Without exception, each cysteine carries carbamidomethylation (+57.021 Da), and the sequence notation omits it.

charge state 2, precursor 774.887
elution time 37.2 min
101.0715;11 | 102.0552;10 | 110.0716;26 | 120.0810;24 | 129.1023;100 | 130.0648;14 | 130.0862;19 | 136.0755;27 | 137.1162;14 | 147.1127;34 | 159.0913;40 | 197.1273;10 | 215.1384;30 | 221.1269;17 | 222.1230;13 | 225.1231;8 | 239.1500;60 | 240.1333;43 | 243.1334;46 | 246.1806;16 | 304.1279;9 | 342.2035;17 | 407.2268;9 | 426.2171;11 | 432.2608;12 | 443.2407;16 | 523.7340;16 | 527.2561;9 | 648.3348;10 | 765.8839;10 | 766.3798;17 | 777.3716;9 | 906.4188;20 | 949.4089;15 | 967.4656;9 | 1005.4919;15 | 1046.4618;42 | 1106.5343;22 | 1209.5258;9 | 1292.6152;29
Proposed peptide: QKWTVEESEWVK
Confidence: confident, 99%
Elemental formula: C71H105N17O22
Monoisotopic mass: 1547.7620 Da
Intensity explained: 59%
Bonds covered: 9 of 11
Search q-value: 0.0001
From protein: Telomeric repeat-binding factor 2 (TERF2, Q15554)
Taxon: Homo sapiens
Observed mass: 1547.759 Da
Stretches of unproven order: Q1-K2, S8-E9
Ions assigned: {"a1": 101.0715, "imm. E": 102.0552, "y1-H2O": 129.1023, "y1-NH3": 130.0862, "y1": 147.1127, "imm. W": 159.0913, "b2-H2O": 239.1500, "b2-NH3": 240.1333, "y2": 246.1806, "b3-NH3": 426.2171, "y3": 432.2608, "b3": 443.2407, "b4-NH3": 527.2561, "y5": 648.3348, "prec-H2O 2+": 765.8839, "prec-NH3 2+": 766.3798, "y6": 777.3716, "y7": 906.4188, "y8": 1005.4919, "y9": 1106.5343, "y10": 1292.6152}

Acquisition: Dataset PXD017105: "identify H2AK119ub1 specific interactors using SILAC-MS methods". The sample comes from Homo sapiens. Recorded for this sample: strain: HEK293T; material: nuclear extract pull-down; extract: mononucleosome pull-down, in-gel digest; bait: H2AK119ub1 mononucleosome and unmodified H2A mononucleosome mixed. The peptides result from digestion with trypsin. Recorded with HCD fragmentation (instrument: Q Exactive).